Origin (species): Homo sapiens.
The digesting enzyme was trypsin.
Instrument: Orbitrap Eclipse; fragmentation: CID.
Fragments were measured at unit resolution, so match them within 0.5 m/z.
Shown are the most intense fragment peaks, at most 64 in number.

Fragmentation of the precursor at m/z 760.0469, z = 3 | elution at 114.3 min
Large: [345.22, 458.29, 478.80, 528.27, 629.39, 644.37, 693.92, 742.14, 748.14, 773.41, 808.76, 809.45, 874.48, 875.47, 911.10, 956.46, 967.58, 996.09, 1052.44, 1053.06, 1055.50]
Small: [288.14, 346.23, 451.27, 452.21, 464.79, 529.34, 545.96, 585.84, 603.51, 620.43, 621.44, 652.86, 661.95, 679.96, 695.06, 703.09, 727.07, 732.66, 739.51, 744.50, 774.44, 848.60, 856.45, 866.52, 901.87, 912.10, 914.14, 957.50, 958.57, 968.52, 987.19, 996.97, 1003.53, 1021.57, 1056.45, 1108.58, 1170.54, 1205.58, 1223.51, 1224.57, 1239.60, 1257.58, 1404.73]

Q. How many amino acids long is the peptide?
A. A total of 17 residues.

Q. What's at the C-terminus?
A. R, arginine.

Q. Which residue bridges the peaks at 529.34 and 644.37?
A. Observed 115.03, residue mass 115.03, matched to aspartate (D).

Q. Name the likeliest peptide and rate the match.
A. (tmtpro)-M(ox)LEDFVDSFTEDALGLR [99%]

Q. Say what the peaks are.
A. [(288.14, "y2"), (345.22, "y3"), (458.29, "y4"), (478.80, "b5++"), (528.27, "b6++"), (529.34, "y5"), (545.96, "y10-H2O++"), (585.84, "b7++"), (603.51, "y11-H2O++"), (620.43, "b8-H2O++"), (629.39, "b8++"), (644.37, "y6"), (652.86, "y12-H2O++"), (661.95, "y12++"), (693.92, "b9-H2O++"), (703.09, "b9++"), (744.50, "b10-H2O++"), (773.41, "y7"), (774.44, "y7 iso1"), (809.45, "b4"), (856.45, "y8-H2O"), (866.52, "b12-H2O++"), (874.48, "y8"), (901.87, "b13-H2O++"), (911.10, "b13++"), (914.14, "y16++"), (956.46, "b5"), (957.50, "b5 iso1"), (958.57, "b14-H2O++"), (967.58, "b14++"), (987.19, "b15-H2O++"), (996.09, "b15++"), (1003.53, "y9-H2O"), (1021.57, "y9"), (1052.44, "b16++"), (1055.50, "b6"), (1056.45, "b6 iso1"), (1108.58, "y10"), (1170.54, "b7"), (1205.58, "y11-H2O"), (1223.51, "y11"), (1224.57, "y11 iso1"), (1239.60, "b8-H2O"), (1257.58, "b8"), (1404.73, "b9")]

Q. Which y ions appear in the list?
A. y2, y3, y4, y5, y6, y7, y8, y9, y10, y11, y12 and y16.